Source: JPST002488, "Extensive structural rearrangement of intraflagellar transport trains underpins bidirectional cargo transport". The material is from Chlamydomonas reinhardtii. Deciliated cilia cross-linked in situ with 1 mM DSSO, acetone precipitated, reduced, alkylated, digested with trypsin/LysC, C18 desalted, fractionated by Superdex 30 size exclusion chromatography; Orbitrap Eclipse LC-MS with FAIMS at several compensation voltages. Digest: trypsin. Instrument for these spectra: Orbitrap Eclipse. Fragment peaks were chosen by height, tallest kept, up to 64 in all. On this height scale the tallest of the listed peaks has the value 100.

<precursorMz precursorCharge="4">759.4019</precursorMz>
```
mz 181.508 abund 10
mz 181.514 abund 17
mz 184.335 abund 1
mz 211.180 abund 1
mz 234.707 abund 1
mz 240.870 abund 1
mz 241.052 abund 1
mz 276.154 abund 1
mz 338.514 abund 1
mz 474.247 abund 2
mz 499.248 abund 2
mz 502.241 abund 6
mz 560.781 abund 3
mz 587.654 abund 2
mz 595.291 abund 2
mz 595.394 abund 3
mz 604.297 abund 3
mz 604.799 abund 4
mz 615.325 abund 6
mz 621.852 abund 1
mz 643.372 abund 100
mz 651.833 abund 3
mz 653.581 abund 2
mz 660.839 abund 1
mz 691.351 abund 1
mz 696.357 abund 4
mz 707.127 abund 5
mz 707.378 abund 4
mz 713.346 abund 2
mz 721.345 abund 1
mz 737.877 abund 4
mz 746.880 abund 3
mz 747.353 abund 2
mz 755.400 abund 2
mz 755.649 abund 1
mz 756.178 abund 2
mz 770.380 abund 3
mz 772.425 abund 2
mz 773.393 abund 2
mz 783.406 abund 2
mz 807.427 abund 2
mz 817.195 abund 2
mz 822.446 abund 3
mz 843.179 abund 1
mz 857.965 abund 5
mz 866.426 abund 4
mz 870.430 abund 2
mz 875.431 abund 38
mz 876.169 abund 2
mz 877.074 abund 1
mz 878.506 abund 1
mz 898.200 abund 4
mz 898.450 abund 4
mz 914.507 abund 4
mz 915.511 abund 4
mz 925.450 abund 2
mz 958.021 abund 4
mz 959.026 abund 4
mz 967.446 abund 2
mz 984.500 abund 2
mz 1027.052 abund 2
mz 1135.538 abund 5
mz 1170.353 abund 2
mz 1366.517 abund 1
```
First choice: [Gln->pyro-Glu]-QVPGHLPAAEHSLATAADPGPRPADLLPPR
Probability: 0.90
Modified residues: cyclisation to pyroglutamate on the N-terminus | Elemental formula: C135H212N40O40 | Calculated monoisotopic mass: 3033.5785 Da | Precursor mass error: +0.0 ppm | Matched intensity: 66% | Protein match: EF-hand domain-containing protein (CHLRE_09g413950v5, A0A2K3DFU4) | Neutral mass: 3033.578 Da
Annotation: a5 (474.247) | b5 (502.241) | b11^2+ (560.781) | b12-18^2+ (595.291) | y5 (595.394) | b12^2+ (604.297) | b12^2+ isotope (604.799) | b6 (615.325) | y12^2+ (643.372) | b13-18^2+ (651.833) | b13^2+ (660.839) | b14^2+ (696.357) | b15-18^2+ (737.877) | b15^2+ (746.880) | b16-18^2+ (773.393) | y24^3+ (807.427) | y16^2+ (822.446) | y17^2+ (857.965) | b18-18^2+ (866.426) | b18^2+ (875.431) | y8 (878.506) | y18^2+ (914.507) | y19^2+ (958.021)